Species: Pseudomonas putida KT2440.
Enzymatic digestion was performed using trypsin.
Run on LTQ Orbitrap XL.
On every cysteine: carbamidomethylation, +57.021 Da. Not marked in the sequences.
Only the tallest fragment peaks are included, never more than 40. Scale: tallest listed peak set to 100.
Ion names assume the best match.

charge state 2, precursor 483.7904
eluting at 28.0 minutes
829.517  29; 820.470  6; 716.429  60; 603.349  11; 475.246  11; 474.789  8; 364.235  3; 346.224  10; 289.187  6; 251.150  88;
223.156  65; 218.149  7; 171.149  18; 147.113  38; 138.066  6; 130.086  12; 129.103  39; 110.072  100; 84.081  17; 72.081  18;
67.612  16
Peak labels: 147.113 -> y1 +K, 218.149 -> y2 +A, 289.187 -> y3 +A, 475.246 -> y5 +GE, 603.349 -> y6 +K, 716.429 -> y7 +L, 829.517 -> y8 +L, 251.150 -> b2 +HL, 364.235 -> b3 +L, 820.470 -> b8, 129.103 -> y1-H2O, 130.086 -> y1-NH3, 346.224 -> b3-H2O, 223.156 -> a2, 474.789 -> precursor-H2O++, 84.081 -> imm. K-NH3, 110.072 -> imm. H
Best match: HLLKGEAAK
Posterior probability: 99%
Chemical formula: C43H75N13O12 | Explained intensity: 90% | Bond coverage: 7 of 8 | Order not fixed by the main ion series: G5-E6